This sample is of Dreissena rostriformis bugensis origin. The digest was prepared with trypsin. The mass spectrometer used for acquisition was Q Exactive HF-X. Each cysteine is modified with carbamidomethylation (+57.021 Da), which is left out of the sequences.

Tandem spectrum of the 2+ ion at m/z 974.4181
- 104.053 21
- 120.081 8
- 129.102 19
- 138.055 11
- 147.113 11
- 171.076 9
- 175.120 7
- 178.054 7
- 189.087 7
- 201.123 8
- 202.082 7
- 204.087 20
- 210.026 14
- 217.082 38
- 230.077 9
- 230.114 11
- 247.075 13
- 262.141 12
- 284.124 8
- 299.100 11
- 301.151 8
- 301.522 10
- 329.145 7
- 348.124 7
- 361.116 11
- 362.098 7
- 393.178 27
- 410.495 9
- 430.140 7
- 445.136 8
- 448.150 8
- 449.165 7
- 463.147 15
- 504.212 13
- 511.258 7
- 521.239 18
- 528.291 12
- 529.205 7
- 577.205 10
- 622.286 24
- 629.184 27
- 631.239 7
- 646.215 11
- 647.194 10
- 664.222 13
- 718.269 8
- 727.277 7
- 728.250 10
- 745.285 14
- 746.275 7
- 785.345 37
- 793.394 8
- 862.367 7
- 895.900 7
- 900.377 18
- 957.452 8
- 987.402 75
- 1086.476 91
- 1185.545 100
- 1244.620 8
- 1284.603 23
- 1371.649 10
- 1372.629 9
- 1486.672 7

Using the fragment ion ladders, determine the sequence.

Precursor m/z = 974.4181, charge = 2+, neutral mass = 1946.822 Da.

For the y series, read from the C-terminus and start from water plus a proton (19.018):
y1 147.113: +128.095 = K
y2 262.141: +115.028 = D
y3 393.178: +131.037 = M
y4 521.239: +128.061 = Q
y5 622.286: +101.047 = T
y6 785.345: +163.059 = Y
y7 900.377: +115.032 = D
y8 987.402: +87.025 = S
y9 1086.476: +99.074 = V
y10 1185.545: +99.069 = V
y11 1284.603: +99.058 = V
y12 1371.649: +87.046 = S
The whole peptide (MH+) lies 576.18 above the last y ion, matching residues not identified by this step

b-ion series, N-terminus onward, starting at 1.007 (a proton):
b2 217.082: +216.075 = maybe D + T, or E + S; order not shown
b3 348.124: +131.042 = M
b4 463.147: +115.023 = D
b6 664.222: +201.075 = maybe N + S; order not shown
b8 862.367: +198.145 = perhaps V + V

Between the cleavages of b 463.147 and y 1371.649, by the precursor mass: 114.04 = N

Result: [gap 216.075]MDNSVVVSDYTQMDK, incomplete where a mass is shown.

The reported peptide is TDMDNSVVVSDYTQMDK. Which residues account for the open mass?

The gap of 216.075 is TD, calculated 216.075.
The peptide's calculated mass is 1946.824 Da.

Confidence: 0.99
Fragment annotation:
147.113  y1 +K
262.141  y2 +D
393.178  y3 +M
521.239  y4 +Q
622.286  y5 +T
785.345  y6 +Y
900.377  y7 +D
987.402  y8 +S
1086.476  y9 +V
1185.545  y10 +V
1284.603  y11 +V
1371.649  y12 +S
217.082  b2 +TD
348.124  b3 +M
463.147  b4 +D
664.222  b6 +NS
862.367  b8 +VV
129.102  y1-18
504.212  y4-17
445.136  b4-18
646.215  b6-18
647.194  b6-17
745.285  b7-18
746.275  b7-17
189.087  a2
202.082  NS internal
230.077  DN internal
230.114  TQ internal
247.075  DM internal
301.151  NSV internal
361.116  MDN internal
362.098  DMD internal
448.150  MDNS internal
104.053  immonium M